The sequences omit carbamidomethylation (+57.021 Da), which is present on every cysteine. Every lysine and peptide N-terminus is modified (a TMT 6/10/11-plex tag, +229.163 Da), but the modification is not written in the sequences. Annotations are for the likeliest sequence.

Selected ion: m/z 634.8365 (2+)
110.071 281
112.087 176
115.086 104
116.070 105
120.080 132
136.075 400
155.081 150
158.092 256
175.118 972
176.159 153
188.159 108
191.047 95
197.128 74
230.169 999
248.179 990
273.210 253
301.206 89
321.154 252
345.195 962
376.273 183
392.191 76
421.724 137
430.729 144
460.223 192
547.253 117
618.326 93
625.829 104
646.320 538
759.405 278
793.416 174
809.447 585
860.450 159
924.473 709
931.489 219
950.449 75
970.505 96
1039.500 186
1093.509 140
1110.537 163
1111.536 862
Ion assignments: y1 175.118, y7 809.447, y8 924.473, b1 345.195, b2 460.223, b3 547.253, b4 646.320, b5 759.405, b6 860.450, b7 931.489, y1-NH3 158.092, y2-NH3 321.154, y3-NH3 392.191, a4 618.326, parent-H2O++ 625.829, immonium R-NH3 112.087, immonium Y 136.075, intact tag 230.169
Rank 1: N[Deamidated]DSVITAYR
Reliability: 99%
Not ruled out: none found
Formula: C52[13C]4H90N13[15N]O19 | Calculated monoisotopic mass: 1267.6611 Da | Error: -2.1 ppm | Intensity explained: 60% | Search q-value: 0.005 | Source protein: Pyruvate dehydrogenase E1 component subunit alpha (NEMVEDRAFT_v1g233533, A7SRY1) | Neutral mass: 1267.658 Da

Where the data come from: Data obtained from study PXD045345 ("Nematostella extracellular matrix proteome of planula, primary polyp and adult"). The material is from Nematostella vectensis. Recorded for this sample: material: decellularized mesoglea (extracellular matrix). Proteins were subjected to digestion with trypsin. Measured on Q Exactive.